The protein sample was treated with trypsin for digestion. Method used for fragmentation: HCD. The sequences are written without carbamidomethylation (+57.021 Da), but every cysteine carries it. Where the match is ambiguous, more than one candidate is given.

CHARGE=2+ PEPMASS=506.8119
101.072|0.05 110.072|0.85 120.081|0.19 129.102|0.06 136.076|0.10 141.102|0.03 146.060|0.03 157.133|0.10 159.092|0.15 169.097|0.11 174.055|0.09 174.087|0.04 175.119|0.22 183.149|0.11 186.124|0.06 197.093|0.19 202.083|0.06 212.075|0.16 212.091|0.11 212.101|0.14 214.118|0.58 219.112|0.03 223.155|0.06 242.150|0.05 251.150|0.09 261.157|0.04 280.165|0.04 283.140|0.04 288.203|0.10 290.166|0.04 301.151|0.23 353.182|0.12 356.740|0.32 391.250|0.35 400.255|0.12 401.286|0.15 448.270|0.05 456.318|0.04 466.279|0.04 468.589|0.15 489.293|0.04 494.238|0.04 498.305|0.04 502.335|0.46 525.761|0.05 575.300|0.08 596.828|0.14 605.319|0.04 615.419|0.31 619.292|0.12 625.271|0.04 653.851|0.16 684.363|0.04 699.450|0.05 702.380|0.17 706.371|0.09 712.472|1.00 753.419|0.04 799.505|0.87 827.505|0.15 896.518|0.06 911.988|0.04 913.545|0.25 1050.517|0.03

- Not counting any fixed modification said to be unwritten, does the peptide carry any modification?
  No reportable modification.

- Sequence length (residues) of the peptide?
  9 residues in total.

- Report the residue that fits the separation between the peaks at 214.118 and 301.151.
  The step is 87.033; serine (S) has residue mass 87.032 and matches it.

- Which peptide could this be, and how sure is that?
  VNSPITLLR - 0.99

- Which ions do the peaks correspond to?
  174.087,internal-NS-CO
175.119,y1
186.124,a2
197.093,b2-NH3
202.083,internal-NS
214.118,b2
283.140,b3-H2O
288.203,y2
301.151,b3
356.740,y6++
391.250,y7-H2O++
400.255,y7++
401.286,y3
448.270,y8-H2O++
502.335,y4
615.419,y5
712.472,y6
799.505,y7
896.518,y8-NH3
913.545,y8

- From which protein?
  RAB6A-GEF complex partner protein 2 (RGP1, Q92546), residues 145 to 153.

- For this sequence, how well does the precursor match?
  We calculate m/z 506.8111, so the error is +1.5 ppm.